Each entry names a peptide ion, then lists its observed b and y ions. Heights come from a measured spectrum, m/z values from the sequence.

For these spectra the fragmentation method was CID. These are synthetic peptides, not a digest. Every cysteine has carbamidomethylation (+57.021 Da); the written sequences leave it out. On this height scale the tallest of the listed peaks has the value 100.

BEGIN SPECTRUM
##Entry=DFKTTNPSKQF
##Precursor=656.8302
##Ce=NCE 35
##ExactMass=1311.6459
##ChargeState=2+
m/e abundance label
599.317 100 y10 2+
574.291 65 b10 2+
1019.516 49 b9
606.325 44 y5
707.336 25 b6
922.463 22 y8
492.245 19 b4
525.783 17 y9 2+
593.293 13 b5
821.415 12 y7
294.145 11 y2
720.367 11 y6
510.261 9 b9 2+
263.103 6 b2
509.272 6 y4
891.421 6 b8
1050.558 6 y9
391.198 5 b3
422.240 5 y3
804.389 5 b7
446.214 2 b8 2+
461.735 2 y8 2+
1147.574 1 b10
END SPECTRUM

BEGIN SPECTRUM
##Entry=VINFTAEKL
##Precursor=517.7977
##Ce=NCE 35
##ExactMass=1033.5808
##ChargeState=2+
m/e abundance label
822.436 100 y7
452.250 43 b8 2+
213.160 23 b2
708.393 19 y6
775.398 18 b7
903.493 18 b8
561.324 16 y5
474.271 12 b4
327.203 11 b3
460.277 11 y4
260.197 9 y2
389.239 7 y3
575.319 6 b5
411.721 4 y7 2+
646.356 3 b6
935.520 3 y8
468.263 2 y8 2+
END SPECTRUM

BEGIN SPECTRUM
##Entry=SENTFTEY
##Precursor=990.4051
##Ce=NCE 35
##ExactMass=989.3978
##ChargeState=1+
m/e abundance label
809.331 100 b7
774.330 79 y6
579.241 38 b5
680.289 26 b6
559.240 21 y4
432.173 7 b4
660.288 7 y5
412.171 5 y3
331.125 2 b3
END SPECTRUM

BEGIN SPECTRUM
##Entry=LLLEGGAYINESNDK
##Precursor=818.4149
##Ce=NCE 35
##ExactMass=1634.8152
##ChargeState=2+
m/e abundance label
1167.528 100 y11
705.331 86 y13 2+
982.448 79 y8
706.300 69 y6
1296.570 45 y12
1110.506 38 y10
930.529 30 b9
1053.485 25 y9
654.382 21 b7
463.215 19 y4
1409.654 17 y13
592.257 15 y5
1173.615 15 b11
469.302 13 b4
340.259 9 b3
1044.572 7 b10
648.789 6 y12 2+
761.873 6 y14 2+
1260.647 6 b12
526.324 5 b5
583.345 5 b6
376.183 4 y3
410.196 4 y7 2+
1374.690 4 b13
1489.717 4 b14
584.267 3 y11 2+
555.757 2 y10 2+
262.140 1 y2
END SPECTRUM

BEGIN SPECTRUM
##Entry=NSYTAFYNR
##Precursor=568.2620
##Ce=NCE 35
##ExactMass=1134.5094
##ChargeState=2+
m/e abundance label
771.378 100 y6
599.294 58 y4
934.442 57 y7
670.331 53 y5
365.146 43 b3
452.225 36 y3
466.193 25 b4
537.230 16 b5
202.082 13 b2
467.725 13 y7 2+
684.299 13 b6
289.162 12 y2
511.241 6 y8 2+
847.362 4 b7
961.405 3 b8
175.119 2 y1
1021.474 1 y8
END SPECTRUM